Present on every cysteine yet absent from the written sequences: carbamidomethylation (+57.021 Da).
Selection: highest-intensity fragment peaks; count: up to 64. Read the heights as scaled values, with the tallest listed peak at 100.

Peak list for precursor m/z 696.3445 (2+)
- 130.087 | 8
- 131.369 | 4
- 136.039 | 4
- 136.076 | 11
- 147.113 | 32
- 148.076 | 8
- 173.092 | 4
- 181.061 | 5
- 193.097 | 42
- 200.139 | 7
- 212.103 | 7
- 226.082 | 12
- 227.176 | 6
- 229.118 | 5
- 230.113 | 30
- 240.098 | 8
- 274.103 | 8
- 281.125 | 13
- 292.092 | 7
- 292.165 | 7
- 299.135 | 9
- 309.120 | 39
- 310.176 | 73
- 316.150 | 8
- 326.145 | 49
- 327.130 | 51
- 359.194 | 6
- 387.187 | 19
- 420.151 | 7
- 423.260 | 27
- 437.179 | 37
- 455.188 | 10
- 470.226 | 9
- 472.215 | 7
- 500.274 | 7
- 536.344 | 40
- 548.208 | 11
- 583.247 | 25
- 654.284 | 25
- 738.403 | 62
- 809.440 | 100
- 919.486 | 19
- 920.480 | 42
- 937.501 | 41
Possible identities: {"[Gln->pyro-Glu]-QNTQQASDILYK": "99%"}
PTMs: cyclisation to pyroglutamate on the N-terminus; Molecular formula: C60H94N16O22; Explained intensity: 80%; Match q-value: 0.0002; Taxon: Mus musculus; Precursor neutral mass: 1390.674 Da
Annotated peaks: 130.09 (y(1)-NH3), 136.08 (Y immonium), 147.11 (y(1)), 212.10 (int(TQ-H2O)), 226.08 (b(2)), 227.18 (int(IL)), 229.12 (int(DI)), 230.11 (int(TQ)), 274.10 (int(ASD)), 292.17 (y(2)-H2O), 299.14 (a(3)), 309.12 (b(3)-H2O), 310.18 (y(2)), 316.15 (int(SDI)), 327.13 (b(3)), 387.19 (int(ASDI)), 423.26 (y(3)), 437.18 (b(4)-H2O), 455.19 (b(4)), 472.22 (int(NTQQ)), 536.34 (y(4)), 583.25 (b(5)), 654.28 (b(6)), 738.40 (y(6)), 809.44 (y(7)), 919.49 (y(8)-H2O), 920.48 (y(8)-NH3), 937.50 (y(8))

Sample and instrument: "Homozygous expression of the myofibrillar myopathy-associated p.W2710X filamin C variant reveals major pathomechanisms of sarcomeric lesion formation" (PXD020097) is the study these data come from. Taxon: Mus musculus. Protein cleavage by trypsin. Which instrument? Q Exactive.